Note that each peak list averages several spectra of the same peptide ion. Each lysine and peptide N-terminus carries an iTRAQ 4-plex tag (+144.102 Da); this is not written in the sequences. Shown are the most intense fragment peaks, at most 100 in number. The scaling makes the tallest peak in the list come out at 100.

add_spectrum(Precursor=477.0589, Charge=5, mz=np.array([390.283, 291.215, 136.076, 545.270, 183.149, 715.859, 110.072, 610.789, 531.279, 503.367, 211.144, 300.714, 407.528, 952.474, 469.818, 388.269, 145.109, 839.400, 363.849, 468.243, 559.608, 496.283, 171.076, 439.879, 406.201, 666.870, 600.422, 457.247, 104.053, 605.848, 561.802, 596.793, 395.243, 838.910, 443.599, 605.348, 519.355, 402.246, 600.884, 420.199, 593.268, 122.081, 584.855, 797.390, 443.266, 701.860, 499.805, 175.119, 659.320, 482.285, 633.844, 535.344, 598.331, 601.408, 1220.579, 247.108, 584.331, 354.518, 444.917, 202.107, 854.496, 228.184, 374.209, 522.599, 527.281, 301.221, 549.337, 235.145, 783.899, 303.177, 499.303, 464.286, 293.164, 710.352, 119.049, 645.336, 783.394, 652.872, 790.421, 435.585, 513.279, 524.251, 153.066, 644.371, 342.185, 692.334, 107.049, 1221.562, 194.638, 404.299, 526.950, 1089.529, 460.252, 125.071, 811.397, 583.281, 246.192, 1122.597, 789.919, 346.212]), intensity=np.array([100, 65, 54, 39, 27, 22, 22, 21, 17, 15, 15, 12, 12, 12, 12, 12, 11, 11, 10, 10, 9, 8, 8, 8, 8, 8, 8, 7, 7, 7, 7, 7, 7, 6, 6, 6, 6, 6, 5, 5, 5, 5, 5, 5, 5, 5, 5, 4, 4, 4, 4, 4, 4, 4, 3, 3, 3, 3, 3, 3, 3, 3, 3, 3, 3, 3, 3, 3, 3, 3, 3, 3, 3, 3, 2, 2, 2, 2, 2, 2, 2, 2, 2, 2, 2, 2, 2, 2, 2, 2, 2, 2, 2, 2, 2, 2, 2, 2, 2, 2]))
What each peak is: 291.215 y1 +K, 390.283 y2 +V, 503.367 y3 +I, 600.422 y4 +P, 300.714 y4²⁺, 420.199 b6²⁺, 952.474 b7 +L, 1089.529 b8 +H, 545.270 b8²⁺, 363.849 b8³⁺, 1220.579 b9 +M, 610.789 b9²⁺, 407.528 b9³⁺, 659.320 b10²⁺ +P, 439.879 b10³⁺, 715.859 b11²⁺ +L, 797.390 b12²⁺ +Y, 293.164 b4-H3PO4²⁺, 854.496 b7-H3PO4, 496.283 b8-H3PO4²⁺, 1122.597 b9-H3PO4, 561.802 b9-H3PO4²⁺, 666.870 b11-H3PO4²⁺, 838.910 b13-H2O²⁺, 183.149 int(PL-CO), 211.144 int(PL), 342.185 int(MPL), 374.209 int(PLY), 104.053 Imm-M, 110.072 Imm-H, 136.076 Imm-Y, 145.109 whole tag, 301.221 y4²⁺+i, 839.400 b13-H2O²⁺+i, 1221.562 b9+i
Matches:
* RSS(ph)QGVLHMPLYTSPIVK (0.55)
* RS(ph)SQGVLHMPLYTSPIVK (0.45)
Localization is not certain.
Protein match: Hormone-sensitive lipase (Lipe, P54310)
Protein positions: 649-666
Species: Mus musculus

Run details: The sample was taken from Mus musculus. These are HCD spectra.